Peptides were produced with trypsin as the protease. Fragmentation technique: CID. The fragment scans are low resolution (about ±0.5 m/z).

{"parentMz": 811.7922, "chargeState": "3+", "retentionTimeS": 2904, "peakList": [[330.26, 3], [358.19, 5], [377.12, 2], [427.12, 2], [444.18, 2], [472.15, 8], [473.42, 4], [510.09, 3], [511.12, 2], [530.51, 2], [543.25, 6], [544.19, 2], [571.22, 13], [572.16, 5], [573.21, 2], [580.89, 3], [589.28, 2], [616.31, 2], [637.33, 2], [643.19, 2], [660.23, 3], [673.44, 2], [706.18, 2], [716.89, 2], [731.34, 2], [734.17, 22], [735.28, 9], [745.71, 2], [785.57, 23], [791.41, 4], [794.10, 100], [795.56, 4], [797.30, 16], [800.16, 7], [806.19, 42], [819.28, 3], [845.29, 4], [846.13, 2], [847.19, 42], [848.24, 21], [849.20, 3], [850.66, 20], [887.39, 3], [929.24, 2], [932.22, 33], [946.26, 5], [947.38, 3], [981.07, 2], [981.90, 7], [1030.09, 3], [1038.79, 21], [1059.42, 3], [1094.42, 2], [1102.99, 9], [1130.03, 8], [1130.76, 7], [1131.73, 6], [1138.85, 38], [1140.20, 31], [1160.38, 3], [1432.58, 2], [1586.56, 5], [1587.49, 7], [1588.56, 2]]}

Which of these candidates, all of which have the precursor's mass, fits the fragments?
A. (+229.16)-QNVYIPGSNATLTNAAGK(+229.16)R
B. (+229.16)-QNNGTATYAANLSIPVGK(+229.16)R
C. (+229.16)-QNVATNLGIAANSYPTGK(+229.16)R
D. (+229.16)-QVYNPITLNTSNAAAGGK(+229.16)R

A. Tally of matched b and y ions: 29 for A, 9 for B, 10 for C and 9 for D.

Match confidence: confident
Interpreted peaks: b1 = 358.19, b2 = 472.15, a3 = 543.25, b3 or y3-H2O = 571.22, y9++ = 580.89, y3 = 589.28, b10++ = 637.33, y4 = 660.23, y11++ = 673.44, y12++ = 716.89, y5 = 731.34, b4 = 734.17, b4 isotope = 735.28, y14-NH3++ or b13-H2O++ = 785.57, y14++ = 794.10, a5 = 819.28, y6 = 845.29, y6 isotope = 846.13, b5 = 847.19, b5 isotope = 848.24, y15++ = 850.66, b15++ = 887.39, y7-NH3 = 929.24, y16++ = 932.22, y7 = 946.26, y7 isotope = 947.38, y18++ = 1038.79, y8 = 1059.42, b18++ = 1130.03, y9 = 1160.38, y12 = 1432.58, y14 = 1586.56